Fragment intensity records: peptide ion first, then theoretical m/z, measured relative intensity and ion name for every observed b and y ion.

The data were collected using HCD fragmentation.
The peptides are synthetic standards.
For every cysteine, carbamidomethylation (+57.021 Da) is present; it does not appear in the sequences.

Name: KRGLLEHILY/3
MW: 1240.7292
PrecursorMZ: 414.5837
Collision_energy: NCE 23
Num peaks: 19
182.081 47 y1
228.158 1 b4 2+
273.158 1 y4 2+
284.700 1 b5 2+
285.203 1 b2
295.165 12 y2
349.221 1 b6 2+
408.249 1 y3
417.751 50 b7 2+
455.309 1 b4
474.293 100 b8 2+
530.835 84 b9 2+
557.324 1 y9 2+
568.393 1 b5
674.351 1 y5
697.436 1 b6
787.435 1 y6
834.494 2 b7
947.578 1 b8

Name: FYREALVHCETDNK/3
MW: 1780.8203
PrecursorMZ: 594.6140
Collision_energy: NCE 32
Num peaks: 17
147.113 46 y1
261.156 78 y2
452.185 26 y7 2+
477.230 5 y4
508.769 21 b8 2+
588.785 7 b9 2+
606.273 6 y5
653.306 18 b10 2+
667.320 7 b5
703.830 7 b11 2+
761.343 100 b12 2+
766.304 32 y6
780.404 51 b6
818.365 20 b13 2+
879.472 88 b7
903.362 19 y7
1016.531 20 b8

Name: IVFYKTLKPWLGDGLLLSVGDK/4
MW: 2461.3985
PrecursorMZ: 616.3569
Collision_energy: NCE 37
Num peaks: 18
147.113 27 y1
213.160 41 b2
262.140 15 y2
309.676 4 y6 2+
319.161 65 y3
360.228 20 b3
418.230 39 y4
505.262 100 y5
618.346 69 y6
731.430 25 y7
734.429 4 b20 3+
735.404 3 y14 2+
752.434 7 b6
781.443 4 b13 2+
809.953 5 b14 2+
865.518 5 b7
866.495 7 b15 2+
1372.747 5 y13

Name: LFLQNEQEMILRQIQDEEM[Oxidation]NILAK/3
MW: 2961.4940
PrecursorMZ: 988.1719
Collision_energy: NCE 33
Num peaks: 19
147.113 11 y1
218.150 19 y2
261.160 100 b2
331.234 27 y3
374.244 14 b3
444.318 9 y4
502.302 5 b4
802.409 11 y13 2+
858.951 9 y14 2+
915.493 15 y15 2+
963.482 9 y8
981.013 10 y16 2+
1045.535 16 y17 2+
1109.564 20 y18 2+
1174.085 18 y19 2+
1206.567 7 y10
1231.107 29 y20 2+
1295.136 10 y21 2+
1351.678 16 y22 2+

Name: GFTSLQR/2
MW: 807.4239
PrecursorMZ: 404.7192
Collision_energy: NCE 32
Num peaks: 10
175.119 28 y1
205.097 19 b2
252.150 1 y4 2+
302.674 1 y5 2+
303.178 20 y2
306.145 5 b3
416.262 33 y3
503.294 66 y4
604.341 100 y5
751.410 1 y6

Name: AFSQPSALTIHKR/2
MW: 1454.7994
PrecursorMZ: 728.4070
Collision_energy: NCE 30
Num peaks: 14
175.119 17 y1
219.113 31 b2
303.214 7 y2
306.145 9 b3
440.273 7 y3
511.809 34 y9 2+
553.357 5 y4
619.354 10 y11 2+
654.405 7 y5
692.888 6 y12 2+
767.489 7 y6
925.558 10 y8
1022.611 100 y9
1237.701 6 y11

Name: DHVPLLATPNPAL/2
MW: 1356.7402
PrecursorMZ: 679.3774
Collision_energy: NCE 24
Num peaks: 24
132.102 4 y1
203.139 1 y2
253.093 10 b2
300.192 100 y3
352.162 38 b3
414.235 5 y4
424.237 2 b8 2+
449.214 1 b4
472.764 1 b9 2+
511.287 60 y5
529.785 16 b10 2+
562.298 10 b5
578.311 33 b11 2+
612.335 38 y6
613.830 40 b12 2+
675.382 19 b6
683.372 9 y7
746.420 42 b7
796.456 6 y8
847.467 60 b8
944.520 1 b9
1006.593 9 y10
1058.563 71 b10
1226.653 2 b12

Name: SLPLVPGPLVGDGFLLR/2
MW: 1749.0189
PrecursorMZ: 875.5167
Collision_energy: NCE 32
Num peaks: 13
201.123 11 b2
298.176 19 b3
411.260 16 b4
510.329 4 b5
543.819 4 y10 2+
605.377 17 y5
620.856 17 y12 2+
670.390 6 y13 2+
720.404 4 y6
777.425 7 y7
876.494 17 y8
1143.652 6 y11
1240.705 100 y12

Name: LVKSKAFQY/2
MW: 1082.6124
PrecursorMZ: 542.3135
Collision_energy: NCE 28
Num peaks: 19
182.081 11 y1
213.160 30 b2
310.140 7 y2
341.255 2 b3
387.747 1 b7 2+
428.287 3 b4
436.237 66 y7 2+
451.777 15 b8 2+
457.208 2 y3
485.771 23 y8 2+
528.245 1 y4
556.382 3 b5
627.419 4 b6
656.340 6 y5
743.372 42 y6
774.487 9 b7
871.467 100 y7
902.546 6 b8
970.536 8 y8

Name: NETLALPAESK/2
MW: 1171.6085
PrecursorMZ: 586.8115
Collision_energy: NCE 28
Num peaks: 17
147.113 2 y1
234.145 10 y2
244.093 72 b2
345.140 27 b3
363.187 5 y3
414.745 1 y8 2+
434.225 3 y4
458.225 5 b4
465.269 1 y9 2+
529.262 10 b5
531.277 100 y5
642.346 3 b6
644.361 45 y6
715.398 93 y7
828.483 52 y8
929.530 82 y9
1058.573 1 y10

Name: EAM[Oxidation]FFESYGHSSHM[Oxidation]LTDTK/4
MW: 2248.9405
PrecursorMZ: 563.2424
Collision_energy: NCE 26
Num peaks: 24
147.113 13 y1
201.087 7 b2
248.160 100 y2
348.122 3 b3
362.681 5 y6 2+
363.187 3 y3
410.524 5 y11 3+
464.235 6 y4
464.879 3 y12 3+
493.889 20 y13 3+
518.242 7 y9 2+
536.903 28 y14 3+
577.319 6 y5
585.926 63 y15 3+
586.772 7 y10 2+
596.245 3 b15 3+
615.283 20 y11 2+
634.949 77 y16 3+
683.961 12 y17 3+
696.814 12 y12 2+
724.355 7 y6
740.330 41 y13 2+
804.852 38 y14 2+
878.386 13 y15 2+

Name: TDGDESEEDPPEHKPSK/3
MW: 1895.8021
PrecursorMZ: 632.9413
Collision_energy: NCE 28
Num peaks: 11
147.113 5 y1
217.082 29 b2
331.198 11 y3
460.253 100 y8 2+
690.326 24 y12 2+
754.847 10 y13 2+
812.360 9 y14 2+
840.871 44 y15 2+
898.384 23 y16 2+
919.500 23 y8
978.317 14 b9

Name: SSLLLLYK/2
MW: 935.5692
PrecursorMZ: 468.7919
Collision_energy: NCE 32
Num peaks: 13
147.113 33 y1
175.071 43 b2
288.155 17 b3
310.176 74 y2
325.218 1 y5 2+
381.760 2 y6 2+
401.239 6 b4
423.260 43 y3
514.324 2 b5
536.344 74 y4
649.428 100 y5
762.512 67 y6
849.544 17 y7

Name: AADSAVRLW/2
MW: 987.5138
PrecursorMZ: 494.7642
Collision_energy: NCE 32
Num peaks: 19
143.081 46 b2
205.097 9 y1
258.108 16 b3
287.179 1 y4 2+
318.181 5 y2
322.698 1 y5 2+
336.177 1 b7 2+
345.140 5 b4
366.214 1 y6 2+
392.719 1 b8 2+
416.178 3 b5
474.282 23 y3
573.351 53 y4
644.388 45 y5
671.347 8 b7
731.420 72 y6
784.431 3 b8
846.447 100 y7
917.484 12 y8